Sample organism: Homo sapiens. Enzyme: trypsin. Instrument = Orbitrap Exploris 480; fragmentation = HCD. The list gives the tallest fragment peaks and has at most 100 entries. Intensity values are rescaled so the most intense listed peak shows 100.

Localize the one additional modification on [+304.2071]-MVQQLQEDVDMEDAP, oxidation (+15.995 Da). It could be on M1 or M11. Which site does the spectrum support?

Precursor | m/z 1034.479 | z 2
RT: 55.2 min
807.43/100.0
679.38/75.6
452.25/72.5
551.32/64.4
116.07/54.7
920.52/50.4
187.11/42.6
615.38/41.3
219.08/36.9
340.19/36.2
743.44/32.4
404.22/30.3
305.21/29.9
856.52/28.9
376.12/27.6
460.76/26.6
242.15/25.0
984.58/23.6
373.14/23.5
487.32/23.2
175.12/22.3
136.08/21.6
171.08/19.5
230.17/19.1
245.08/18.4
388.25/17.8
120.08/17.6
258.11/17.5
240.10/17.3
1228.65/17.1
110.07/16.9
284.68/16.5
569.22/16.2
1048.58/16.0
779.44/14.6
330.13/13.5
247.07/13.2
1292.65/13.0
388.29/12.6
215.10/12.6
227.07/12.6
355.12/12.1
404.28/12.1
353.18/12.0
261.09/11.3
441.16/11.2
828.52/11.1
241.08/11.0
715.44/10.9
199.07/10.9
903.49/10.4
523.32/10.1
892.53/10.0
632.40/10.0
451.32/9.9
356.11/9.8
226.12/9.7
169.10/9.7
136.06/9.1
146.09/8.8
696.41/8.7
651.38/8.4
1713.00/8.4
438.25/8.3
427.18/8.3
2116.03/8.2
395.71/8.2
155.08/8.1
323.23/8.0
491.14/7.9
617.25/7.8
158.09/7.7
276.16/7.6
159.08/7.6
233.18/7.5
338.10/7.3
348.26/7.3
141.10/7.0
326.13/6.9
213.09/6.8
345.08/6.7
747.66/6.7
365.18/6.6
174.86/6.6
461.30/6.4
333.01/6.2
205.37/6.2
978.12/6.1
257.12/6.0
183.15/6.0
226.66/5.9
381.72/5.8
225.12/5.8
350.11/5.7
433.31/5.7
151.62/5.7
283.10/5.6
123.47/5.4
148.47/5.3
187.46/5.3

Placement on M1 fits b1 at 452.25, b3 at 679.38 and b4 at 807.43; placement on M11 does not. The location is M1: [+304.2071]-M[+15.9949]VQQLQEDVDMEDAP.

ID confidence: secure, 99%
Interpreted peaks:
b4	807.43
b3	679.38
b1	452.25
b2	551.32
y1	116.07
b5	920.52
y2	187.11
b3-CH4SO	615.38
b4-CH4SO	743.44
intact tag	305.21
b5-CH4SO	856.52
internal DME	376.12
b6-CH4SO	984.58
internal QED	373.14
b2-CH4SO	487.32
b8-CH4SO	1228.65
b6	1048.58
a4	779.44
internal DVD	330.13
b8	1292.65
internal QED-H2O	355.12
b5-NH3	903.49
a2	523.32
a5	892.53
y2-H2O	169.10
a3	651.38
internal DMED	491.14